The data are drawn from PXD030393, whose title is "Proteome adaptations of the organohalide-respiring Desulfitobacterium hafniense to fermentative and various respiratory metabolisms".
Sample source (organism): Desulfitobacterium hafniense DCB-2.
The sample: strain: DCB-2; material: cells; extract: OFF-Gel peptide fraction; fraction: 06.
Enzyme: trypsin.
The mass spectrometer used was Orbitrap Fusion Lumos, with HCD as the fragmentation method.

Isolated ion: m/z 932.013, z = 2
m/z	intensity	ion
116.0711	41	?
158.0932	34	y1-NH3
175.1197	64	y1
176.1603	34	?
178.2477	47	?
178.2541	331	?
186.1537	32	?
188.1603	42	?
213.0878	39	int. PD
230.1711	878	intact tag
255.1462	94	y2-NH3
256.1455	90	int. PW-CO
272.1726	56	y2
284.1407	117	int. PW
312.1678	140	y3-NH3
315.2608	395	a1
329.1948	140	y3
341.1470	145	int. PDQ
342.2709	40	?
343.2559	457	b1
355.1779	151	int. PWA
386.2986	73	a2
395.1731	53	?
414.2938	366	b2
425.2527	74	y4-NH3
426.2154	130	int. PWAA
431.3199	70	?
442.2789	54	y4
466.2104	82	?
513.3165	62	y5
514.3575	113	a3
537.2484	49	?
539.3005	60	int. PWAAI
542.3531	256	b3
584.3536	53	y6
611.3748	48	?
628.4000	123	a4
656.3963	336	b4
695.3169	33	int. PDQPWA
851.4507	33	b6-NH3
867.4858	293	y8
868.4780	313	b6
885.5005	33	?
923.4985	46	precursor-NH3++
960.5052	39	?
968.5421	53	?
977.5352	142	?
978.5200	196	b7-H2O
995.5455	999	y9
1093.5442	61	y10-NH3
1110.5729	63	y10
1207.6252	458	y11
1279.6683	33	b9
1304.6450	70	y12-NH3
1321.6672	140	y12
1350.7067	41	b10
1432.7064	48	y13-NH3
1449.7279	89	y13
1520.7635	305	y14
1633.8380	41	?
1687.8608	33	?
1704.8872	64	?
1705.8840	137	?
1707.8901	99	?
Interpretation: [TMT6plex]-IAQNPDQPWAAIGPR, 99%
Mods: a TMT 6/10/11-plex tag on the N-terminus
Monoisotopic mass: 1862.0002 Da
Share of listed intensity explained: 84%
Backbone bonds with an ion: 13 of 14
From protein: Prephenate dehydratase (pheA, B8G013)
Measured neutral mass: 1862.011 Da
Order not shown by the fragments: P8-W9